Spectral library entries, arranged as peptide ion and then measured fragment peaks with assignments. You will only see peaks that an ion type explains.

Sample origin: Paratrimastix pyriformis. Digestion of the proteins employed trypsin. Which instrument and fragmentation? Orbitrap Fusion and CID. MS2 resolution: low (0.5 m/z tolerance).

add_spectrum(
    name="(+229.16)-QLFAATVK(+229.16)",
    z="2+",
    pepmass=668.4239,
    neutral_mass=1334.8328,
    mz=[330.29, 358.31, 376.34, 377.36, 443.22, 457.40, 471.32, 472.34, 475.34, 476.42, 576.42, 590.37, 618.34, 647.45, 648.44, 659.37, 689.41, 718.44, 719.47, 732.45, 760.42, 843.42, 861.45, 865.61, 942.60, 960.57, 978.76],
    intensity=[164, 614, 1000, 78, 116, 44, 578, 59, 201, 45, 454, 148, 681, 521, 122, 287, 434, 547, 39, 50, 387, 85, 231, 772, 197, 156, 750],
    annotation=["a1", "b1 or y1-18", "y1", "y1 13C", "a2", "y2-18", "b2", "b2 13C", "y2", "y2 13C", "y3", "a3", "b3", "y4", "y4 13C", "p-18(2+)", "b4", "y5", "y5 13C", "a5", "b5", "b6-18", "b6", "y6", "b7-18", "b7", "y7"]
)
Match probability: 0.99

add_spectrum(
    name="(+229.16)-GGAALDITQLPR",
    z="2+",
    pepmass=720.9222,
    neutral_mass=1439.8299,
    mz=[272.20, 287.22, 344.26, 368.25, 385.31, 387.26, 415.30, 458.30, 486.26, 513.27, 571.30, 599.34, 614.39, 712.08, 714.36, 727.44, 827.41, 842.50, 910.57, 928.44, 955.70, 1026.66, 1038.64, 1056.75, 1097.73, 1141.75, 1154.68, 1169.80, 1170.89],
    intensity=[83, 40, 47, 34, 35, 56, 109, 23, 205, 43, 33, 179, 90, 226, 1000, 549, 110, 118, 36, 123, 91, 124, 35, 132, 25, 25, 55, 179, 16],
    annotation=["y2", "b1", "b2", "y3-17", "y3", "a3", "b3", "a4", "b4", "y4", "a5", "b5", "y5", "p-18(2+)", "b6", "y6", "b7", "y7", "b8-18", "b8", "y8", "y9", "b9-18", "b9", "y10", "a10", "y11", "b10", "b10 13C"]
)
Match probability: 0.99

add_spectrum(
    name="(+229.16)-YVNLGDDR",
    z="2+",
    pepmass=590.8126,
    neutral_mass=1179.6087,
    mz=[175.12, 273.06, 290.26, 365.17, 393.25, 394.27, 492.26, 575.26, 581.99, 606.28, 689.25, 719.36, 788.33, 891.55, 1006.60],
    intensity=[100, 42, 509, 22, 57, 11, 51, 30, 122, 54, 39, 56, 50, 1000, 206],
    annotation=["y1", "y2-17", "y2", "a1", "b1", "b1 13C", "b2", "y5", "p-18(2+)", "b3", "y6", "b4", "y7", "b6", "b7"]
)
Match probability: 0.99

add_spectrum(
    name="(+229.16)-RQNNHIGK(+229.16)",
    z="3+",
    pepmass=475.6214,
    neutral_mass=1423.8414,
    mz=[342.35, 371.97, 376.31, 433.31, 434.31, 440.57, 496.85, 546.36, 547.33, 683.50, 684.44],
    intensity=[64, 179, 48, 1000, 237, 908, 337, 287, 129, 77, 22],
    annotation=["y4(2+)", "b4(2+)", "y1", "y2", "y2 13C", "b5(2+)", "b6(2+)", "y3", "y3 13C", "y4", "y4 13C"]
)
Match probability: 0.99

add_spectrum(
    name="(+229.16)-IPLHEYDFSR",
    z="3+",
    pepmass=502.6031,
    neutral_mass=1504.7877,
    mz=[262.14, 343.31, 345.83, 409.22, 410.38, 440.26, 477.22, 492.06, 496.67, 524.27, 549.26, 553.49, 687.34, 816.39],
    intensity=[62, 133, 713, 328, 848, 78, 342, 284, 344, 299, 317, 1000, 568, 593],
    annotation=["y2", "b1", "b4(2+)", "y3", "b5(2+)", "b2", "y7(2+)", "b6(2+)", "p-18(3+)", "y4", "b7(2+)", "b3", "y5", "y6"]
)
Match probability: 0.99

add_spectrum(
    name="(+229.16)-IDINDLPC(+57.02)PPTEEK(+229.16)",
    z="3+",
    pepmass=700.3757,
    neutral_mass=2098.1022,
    mz=[376.30, 465.49, 584.96, 586.08, 594.01, 800.36, 801.55, 832.50, 833.38, 913.50, 929.50, 930.61, 1089.61, 1170.72, 1171.70, 1186.67, 1187.71],
    intensity=[30, 949, 31, 60, 1000, 66, 36, 31, 13, 424, 169, 106, 14, 174, 160, 33, 23],
    annotation=["y1", "y6(2+)", "y8-18(2+)", "b8(2+)", "y8(2+)", "b5", "b5 13C", "y5", "y5 13C", "b6", "y6", "y6 13C", "y7", "b8", "b8 13C", "y8", "y8 13C"]
)
Match probability: 0.99